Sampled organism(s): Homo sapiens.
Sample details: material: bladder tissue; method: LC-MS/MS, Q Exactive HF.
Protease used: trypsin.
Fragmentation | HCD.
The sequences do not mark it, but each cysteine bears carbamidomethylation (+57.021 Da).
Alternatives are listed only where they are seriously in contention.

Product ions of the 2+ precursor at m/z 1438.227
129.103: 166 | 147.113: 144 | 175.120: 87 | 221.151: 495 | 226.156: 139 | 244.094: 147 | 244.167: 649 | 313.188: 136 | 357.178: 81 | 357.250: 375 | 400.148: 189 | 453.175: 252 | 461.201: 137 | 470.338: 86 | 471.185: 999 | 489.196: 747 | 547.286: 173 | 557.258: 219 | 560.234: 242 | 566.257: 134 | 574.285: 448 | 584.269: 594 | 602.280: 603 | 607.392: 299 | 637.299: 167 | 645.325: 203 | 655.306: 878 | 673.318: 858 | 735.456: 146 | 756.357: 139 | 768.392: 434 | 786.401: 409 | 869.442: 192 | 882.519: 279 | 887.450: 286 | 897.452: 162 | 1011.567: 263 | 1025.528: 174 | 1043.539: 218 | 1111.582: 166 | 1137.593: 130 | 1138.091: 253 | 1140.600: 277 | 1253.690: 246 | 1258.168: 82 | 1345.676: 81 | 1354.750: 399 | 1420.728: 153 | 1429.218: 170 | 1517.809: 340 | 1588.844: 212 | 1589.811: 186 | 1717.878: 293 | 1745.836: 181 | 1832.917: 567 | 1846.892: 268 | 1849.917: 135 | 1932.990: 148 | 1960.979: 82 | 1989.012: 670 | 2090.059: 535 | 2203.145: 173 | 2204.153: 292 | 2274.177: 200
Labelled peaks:
- y1, 147.113
- y2, 244.167
- y3, 357.250
- y4, 470.338
- y5, 607.392
- y6, 735.456
- y7, 882.519
- y8, 1011.567
- y9, 1140.600
- y10, 1253.690
- y11, 1354.750
- y12, 1517.809
- y13, 1588.844
- y14, 1717.878
- y15, 1832.917
- y17, 1989.012
- y18, 2090.059
- y19, 2203.145
- y20, 2274.177
- y20(2+), 1137.593
- y23(2+), 1258.168
- b6, 489.196
- b7, 602.280
- b8, 673.318
- b9, 786.401
- b10, 887.450
- b12, 1043.539
- y1-18, 129.103
- y2-18, 226.156
- b5-18, 400.148
- b6-18, 471.185
- b7-18, 584.269
- b8-18, 655.306
- b9-18, 768.392
- b10-18, 869.442
- b12-18, 1025.528
- b19-18, 1846.892
- a6, 461.201
- a7, 574.285
- a8, 645.325
- precursor-18(2+), 1429.218
- int(DGA), 244.094
- int(GAIA), 313.188
- int(DGAI), 357.178
- y20(2+)+i, 1138.091
- y19+i, 2204.153
Candidate: SGTDGAIALTGVDEAYTLEEFQHLLPK [99%]
PTMs: none | Chemical formula: C128H199N31O44 | Matched intensity: 83% | Backbone bonds with an ion: 21 of 26 | Protein match: Xaa-Pro aminopeptidase 3 (XPNPEP3, Q9NQH7) | Taxon: Homo sapiens | Neutral mass: 2874.439 Da